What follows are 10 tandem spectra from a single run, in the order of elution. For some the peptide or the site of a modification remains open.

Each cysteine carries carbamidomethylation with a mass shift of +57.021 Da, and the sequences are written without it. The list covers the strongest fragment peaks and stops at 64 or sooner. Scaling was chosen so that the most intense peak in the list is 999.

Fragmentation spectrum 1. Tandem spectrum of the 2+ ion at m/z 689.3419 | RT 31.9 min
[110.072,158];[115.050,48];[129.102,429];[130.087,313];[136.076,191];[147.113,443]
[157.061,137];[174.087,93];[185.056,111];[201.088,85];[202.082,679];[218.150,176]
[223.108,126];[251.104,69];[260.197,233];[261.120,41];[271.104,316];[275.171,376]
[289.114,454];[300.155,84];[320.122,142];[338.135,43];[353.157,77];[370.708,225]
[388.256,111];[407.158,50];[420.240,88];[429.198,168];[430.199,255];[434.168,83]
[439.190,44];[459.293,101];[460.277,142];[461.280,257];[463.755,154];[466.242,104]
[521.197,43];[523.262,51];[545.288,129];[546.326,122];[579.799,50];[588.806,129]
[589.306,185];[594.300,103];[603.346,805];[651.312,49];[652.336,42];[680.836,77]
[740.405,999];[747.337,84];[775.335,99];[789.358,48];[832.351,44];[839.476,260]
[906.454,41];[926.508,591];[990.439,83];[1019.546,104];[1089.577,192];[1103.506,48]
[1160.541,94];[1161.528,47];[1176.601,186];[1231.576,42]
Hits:
1) SNSYSVHGSALGAK, probability 99%
Bonds covered: 12 of 13 | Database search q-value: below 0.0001 | Observed mass: 1376.669 Da
What each peak is:
y8: 740.405
y7: 603.346
b2: 202.082
y10: 926.508
b3: 289.114
y1: 147.113
y1-18: 129.102
y3: 275.171
b3-18: 271.104
y1-17: 130.087
y9: 839.476
y8(2+): 370.708
y11: 1089.577
Y immonium: 136.076
y12: 1176.601
y12(2+) 13C: 589.306
y2: 218.150
H immonium: 110.072
y10(2+): 463.755
int SYS-18: 320.122
y12(2+): 588.806
y11(2+): 545.288
int SY-28: 223.108
y6: 546.326
y4: 388.256
b2-17: 185.056
y5: 459.293
b7: 775.335
b12: 1160.541
a2: 174.087
y9(2+): 420.240
a7: 747.337
b4-18: 434.168
b10: 990.439
int HGSA: 353.157
p-17(2+): 680.836
int SY: 251.104
y12-18(2+): 579.799
b11: 1103.506
b8: 832.351
int SYS: 338.135
b5-18: 521.197
b13: 1231.576
a3: 261.120

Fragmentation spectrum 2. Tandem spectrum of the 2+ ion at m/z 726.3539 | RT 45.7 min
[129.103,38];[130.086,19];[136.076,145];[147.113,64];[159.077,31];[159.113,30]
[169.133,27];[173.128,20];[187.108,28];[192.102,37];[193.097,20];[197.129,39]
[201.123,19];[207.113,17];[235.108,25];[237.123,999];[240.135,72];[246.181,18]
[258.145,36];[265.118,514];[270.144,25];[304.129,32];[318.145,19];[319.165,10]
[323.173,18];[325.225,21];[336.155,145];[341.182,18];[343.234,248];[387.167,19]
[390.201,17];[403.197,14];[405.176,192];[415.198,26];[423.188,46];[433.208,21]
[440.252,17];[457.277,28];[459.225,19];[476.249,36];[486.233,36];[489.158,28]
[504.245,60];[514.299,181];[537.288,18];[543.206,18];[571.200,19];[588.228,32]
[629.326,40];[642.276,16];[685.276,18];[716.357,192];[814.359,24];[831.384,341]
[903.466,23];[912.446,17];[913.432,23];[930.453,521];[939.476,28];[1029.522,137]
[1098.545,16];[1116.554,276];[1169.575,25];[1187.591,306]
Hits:
1) TYASVVDSDGNPVK, probability 99%
Bonds covered: 12 of 13 | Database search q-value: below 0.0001 | Observed mass: 1450.693 Da
What each peak is:
a2: 237.123
y9: 930.453
b2: 265.118
y8: 831.384
y12: 1187.591
y11: 1116.554
y3: 343.234
y7: 716.357
b4-18: 405.176
y5: 514.299
Y immonium: 136.076
b3: 336.155
y10: 1029.522
int ASV-18: 240.135
y1: 147.113
b5-18: 504.245
b4: 423.188
y6: 629.326
int PV: 197.129
y1-18: 129.103
int ASV: 258.145
int AS: 159.077
int SV-28: 159.113
y4: 457.277
int SV: 187.108
int PV-28: 169.133
int YA: 235.108
y12-18: 1169.575
y8-17: 814.359
y9-17: 913.432
y3-18: 325.225
y1-17: 130.086
b3-18: 318.145
y2: 246.181
y4-17: 440.252
y9-18: 912.446
int YA-28: 207.113
y11-18: 1098.545

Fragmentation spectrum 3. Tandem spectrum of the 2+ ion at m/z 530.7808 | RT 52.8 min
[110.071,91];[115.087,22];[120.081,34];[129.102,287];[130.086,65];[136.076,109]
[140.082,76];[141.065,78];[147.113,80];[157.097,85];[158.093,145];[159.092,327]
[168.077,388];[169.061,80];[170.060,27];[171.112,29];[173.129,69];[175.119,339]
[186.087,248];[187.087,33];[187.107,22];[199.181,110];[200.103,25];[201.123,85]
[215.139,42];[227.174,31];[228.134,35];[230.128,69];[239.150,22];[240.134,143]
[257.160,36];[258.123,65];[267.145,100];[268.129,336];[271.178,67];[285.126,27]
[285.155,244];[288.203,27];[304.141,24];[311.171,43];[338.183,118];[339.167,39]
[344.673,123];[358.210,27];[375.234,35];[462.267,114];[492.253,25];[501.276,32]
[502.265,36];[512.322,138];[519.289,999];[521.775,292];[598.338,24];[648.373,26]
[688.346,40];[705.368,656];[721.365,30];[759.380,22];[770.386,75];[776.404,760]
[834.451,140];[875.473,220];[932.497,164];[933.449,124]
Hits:
1) QGVAWGSSLR, probability 99%
Bonds covered: 9 of 9 | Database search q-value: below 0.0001 | Observed mass: 1059.547 Da
What each peak is:
y5: 519.289
y7: 776.404
y6: 705.368
b2-18: 168.077
y1: 175.119
b3-17: 268.129
W immonium: 159.092
p-18(2+): 521.775
int GV-28: 129.102
b2: 186.087
b3: 285.155
y8: 875.473
y9: 932.497
a2: 158.093
y6-17(2+): 344.673
b4-18: 338.183
y4: 462.267
b3-18: 267.145
int SL: 201.123
int GV: 157.097
b2-17: 169.061
int AW-28: 230.128
int SL-28: 173.129
y2-17: 271.178
int AW: 258.123
y6-17: 688.346
b4-17: 339.167
a3: 257.160
y5-17: 502.265
int GVA: 228.134
y3: 375.234
y5-18: 501.276
int VA: 171.112
y3-17: 358.210
y2: 288.203
y7-17: 759.380

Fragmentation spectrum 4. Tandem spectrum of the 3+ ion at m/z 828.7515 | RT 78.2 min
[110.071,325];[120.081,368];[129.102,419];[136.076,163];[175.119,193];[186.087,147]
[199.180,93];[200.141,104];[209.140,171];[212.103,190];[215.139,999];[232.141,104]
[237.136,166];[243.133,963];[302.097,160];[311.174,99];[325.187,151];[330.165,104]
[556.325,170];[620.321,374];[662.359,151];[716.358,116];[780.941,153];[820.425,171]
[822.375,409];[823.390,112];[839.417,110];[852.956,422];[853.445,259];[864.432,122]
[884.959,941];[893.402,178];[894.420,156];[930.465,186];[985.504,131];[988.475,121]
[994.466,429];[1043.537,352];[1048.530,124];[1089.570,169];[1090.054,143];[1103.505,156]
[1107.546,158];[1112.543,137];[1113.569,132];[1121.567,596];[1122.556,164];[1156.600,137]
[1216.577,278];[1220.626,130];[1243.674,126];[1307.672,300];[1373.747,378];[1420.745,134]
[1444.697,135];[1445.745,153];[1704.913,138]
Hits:
1) IESADSIPNLHSILTASDGAM[+15.9949]VAR, probability 65%
2) IESADSIPNLHSIITASDGAM[+15.9949]VAR, probability 35%
Observed mass: 2483.233 Da
What each peak is under the best match:
a2: 215.139
b2: 243.133
y17(2+): 884.959
y22(2+): 1121.567
y10: 994.466
y17-64(2+): 852.956
y8: 822.375
y6: 620.321
H immonium: 110.071
y13: 1307.672
y1: 175.119
int PN: 212.103
y10-64: 930.465
y9: 893.402
y11: 1107.546
int IPN: 325.187
int PNLHSI: 662.359
y17-64: 1704.913
y22-18(2+): 1112.543
y14: 1444.697
y12: 1220.626
b20-17(2+): 988.475
b7: 716.358
b3: 330.165

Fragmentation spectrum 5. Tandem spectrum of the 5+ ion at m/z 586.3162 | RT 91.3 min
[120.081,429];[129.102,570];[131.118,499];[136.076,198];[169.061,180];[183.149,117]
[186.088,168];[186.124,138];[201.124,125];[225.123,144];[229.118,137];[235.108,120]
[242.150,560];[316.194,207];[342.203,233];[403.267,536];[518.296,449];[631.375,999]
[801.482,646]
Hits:
1) LQGQGTYEHLDKITAELTQGILDAGKK, probability 60%
Observed mass: 2926.545 Da
What each peak is:
y6: 631.375
y8: 801.482
y1-18: 129.102
b2: 242.150
y4: 403.267
y5: 518.296
int ILD: 342.203
y6(2+): 316.194
Y immonium: 136.076
int QG: 186.088
b2-17: 225.123
int GK: 186.124
int LD: 229.118
int LD-28: 201.124

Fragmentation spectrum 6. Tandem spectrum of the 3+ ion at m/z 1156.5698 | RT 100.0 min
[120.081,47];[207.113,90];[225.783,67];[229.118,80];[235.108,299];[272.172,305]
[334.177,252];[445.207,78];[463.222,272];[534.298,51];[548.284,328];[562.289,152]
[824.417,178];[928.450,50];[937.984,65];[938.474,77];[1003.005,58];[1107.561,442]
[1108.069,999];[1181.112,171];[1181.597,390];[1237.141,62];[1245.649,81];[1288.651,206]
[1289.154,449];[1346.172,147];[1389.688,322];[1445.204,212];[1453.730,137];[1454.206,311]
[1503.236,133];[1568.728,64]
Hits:
1) SFVEVQSDSQFPIENLPYGVFRPAPDFEPR, probability 90%
Bonds covered: 14 of 29 | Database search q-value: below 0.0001 | Observed mass: 3466.688 Da
What each peak is:
y19(2+) 13C: 1108.069
y22(2+) 13C: 1289.154
y19(2+): 1107.561
y4: 548.284
y24(2+): 1389.688
y2: 272.172
b2: 235.108
b4: 463.222
b3: 334.177
y25-17(2+): 1445.204
y22(2+): 1288.651
y14(2+): 824.417
y20(2+): 1181.112
b5: 562.289
y23(2+): 1346.172
y25(2+): 1453.730
y26(2+): 1503.236
a2: 207.113
int VE: 229.118
b4-18: 445.207
y16(2+): 937.984
y8: 928.450
F immonium: 120.081

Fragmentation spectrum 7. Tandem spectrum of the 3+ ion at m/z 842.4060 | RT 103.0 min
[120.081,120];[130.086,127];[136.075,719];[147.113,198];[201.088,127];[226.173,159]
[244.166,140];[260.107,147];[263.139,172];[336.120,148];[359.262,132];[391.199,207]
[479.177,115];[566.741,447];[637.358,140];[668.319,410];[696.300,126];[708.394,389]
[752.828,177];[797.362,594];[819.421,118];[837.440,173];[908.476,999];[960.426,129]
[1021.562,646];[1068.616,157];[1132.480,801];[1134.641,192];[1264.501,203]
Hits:
1) M[+15.9949]VHNGIEYGDMQLIAEAYDVLK, probability 99%
Bonds covered: 12 of 21 | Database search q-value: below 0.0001 | Observed mass: 2524.196 Da
What each peak is:
y8: 908.476
b10: 1132.480
Y immonium: 136.075
y9: 1021.562
b7: 797.362
b10(2+): 566.741
b6: 668.319
y6: 708.394
y1: 147.113
y10: 1134.641
b13(2+): 752.828
y7: 837.440
int YGD: 336.120
int MQ: 260.107
y5: 637.358
y3: 359.262
b8: 960.426
y1-17: 130.086
int AE: 201.088
b12(2+): 696.300
y7-18: 819.421
int EAYD: 479.177

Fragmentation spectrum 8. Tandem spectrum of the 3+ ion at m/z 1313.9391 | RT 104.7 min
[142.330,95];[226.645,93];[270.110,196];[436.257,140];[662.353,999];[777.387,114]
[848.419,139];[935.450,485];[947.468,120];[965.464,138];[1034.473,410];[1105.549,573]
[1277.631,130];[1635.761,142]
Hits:
1) YLGPFSAQTPSYLNGEFPGDYGWDTAGLSADPEAFAK, probability 90%
Bonds covered: 10 of 36 | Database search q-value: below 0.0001 | Observed mass: 3938.795 Da
What each peak is:
y6: 662.353
y11: 1105.549
y9: 935.450
y20(2+): 1034.473
int PGD: 270.110
y16: 1635.761
y4: 436.257
y8: 848.419
b9: 965.464
y13: 1277.631
b9-18: 947.468
y7: 777.387

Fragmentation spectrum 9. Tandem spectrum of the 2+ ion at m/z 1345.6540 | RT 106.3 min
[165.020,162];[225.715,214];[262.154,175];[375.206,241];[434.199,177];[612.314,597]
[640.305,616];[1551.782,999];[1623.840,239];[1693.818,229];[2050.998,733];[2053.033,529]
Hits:
1) WPENLPMEAAPLLCAGITTYSPMK, probability 60%
Observed mass: 2689.293 Da
What each peak is:
y14: 1551.782
y19: 2050.998
b5: 640.305
a5: 612.314
y3: 375.206
b15: 1693.818

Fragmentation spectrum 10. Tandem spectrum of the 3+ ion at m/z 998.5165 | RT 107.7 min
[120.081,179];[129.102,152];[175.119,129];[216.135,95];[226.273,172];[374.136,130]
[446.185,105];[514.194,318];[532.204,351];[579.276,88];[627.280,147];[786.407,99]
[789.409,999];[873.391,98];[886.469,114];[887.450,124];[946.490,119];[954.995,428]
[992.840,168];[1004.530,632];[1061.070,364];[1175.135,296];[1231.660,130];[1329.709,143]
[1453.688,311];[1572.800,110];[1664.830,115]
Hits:
1) [-17.0265]-QDFGTIDILVHSLANGPEVSKPLSETSR, probability 90%
Bonds covered: 12 of 27 | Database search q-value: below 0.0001 | Observed mass: 2992.528 Da
What each peak is:
y7: 789.409
y9: 1004.530
y18(2+): 954.995
y20(2+): 1061.070
b5: 532.204
b5-18: 514.194
y22(2+): 1175.135
F immonium: 120.081
p-17(3+): 992.840
b6-18: 627.280
y12: 1329.709
y23(2+): 1231.660
b3: 374.136
y1: 175.119
y18-17(2+): 946.490
b16: 1664.830
y17(2+): 886.469
y15(2+): 786.407
b8: 873.391
int SK: 216.135
y5: 579.276

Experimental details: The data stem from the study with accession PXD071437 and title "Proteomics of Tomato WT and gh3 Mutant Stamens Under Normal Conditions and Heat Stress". The sample under study is from Solanum lycopersicum. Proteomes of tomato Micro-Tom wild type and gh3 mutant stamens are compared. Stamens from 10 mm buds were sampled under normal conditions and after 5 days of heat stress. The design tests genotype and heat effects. Sample conditions: strain: Micro-Tom; material: stamens from 10 mm floral buds. Protease used: trypsin. MS instrument: Q Exactive.